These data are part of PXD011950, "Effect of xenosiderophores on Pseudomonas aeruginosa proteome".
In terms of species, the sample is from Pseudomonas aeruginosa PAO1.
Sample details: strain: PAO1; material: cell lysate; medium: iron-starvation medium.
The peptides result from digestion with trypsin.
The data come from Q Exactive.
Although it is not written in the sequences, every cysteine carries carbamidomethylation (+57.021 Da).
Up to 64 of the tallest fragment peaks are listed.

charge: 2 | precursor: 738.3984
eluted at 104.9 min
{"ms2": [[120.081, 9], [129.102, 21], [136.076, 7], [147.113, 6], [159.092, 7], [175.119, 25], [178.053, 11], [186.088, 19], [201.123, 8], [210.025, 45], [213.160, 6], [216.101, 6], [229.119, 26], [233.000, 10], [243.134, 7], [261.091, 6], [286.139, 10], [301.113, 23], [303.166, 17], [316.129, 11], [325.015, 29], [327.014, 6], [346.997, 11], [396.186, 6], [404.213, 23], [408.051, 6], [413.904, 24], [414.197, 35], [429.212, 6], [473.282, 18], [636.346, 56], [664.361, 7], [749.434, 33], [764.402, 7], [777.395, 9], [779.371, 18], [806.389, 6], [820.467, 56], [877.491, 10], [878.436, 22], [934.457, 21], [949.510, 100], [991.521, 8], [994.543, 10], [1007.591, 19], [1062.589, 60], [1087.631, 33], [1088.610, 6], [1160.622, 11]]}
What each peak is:
ion	m/z
y1	175.119
y4	473.282
y5	636.346
y6	749.434
y7	820.467
y8	949.510
y9	1062.589
b2	229.119
b3	286.139
b4	414.197
b4-H2O	396.186
a2	201.123
GQ internal	186.088
IE internal	243.134
DGQ internal	301.113
imm. Y	136.076
Peptide call: IDGQIEALYAQVR 99%
Modifications: none | Elemental formula: C65H106N18O21 | Theoretical neutral mass: 1474.7780 Da | Precursor mass error: +2.9 ppm | Share of listed intensity explained: 52% | From protein: Chromosome partitioning protein ParA (PA4686, Q9HVA9) | Protein's organism: Pseudomonas aeruginosa | Measured neutral mass: 1474.782 Da | Residues the ladder does not order: I1-D2, A10-V12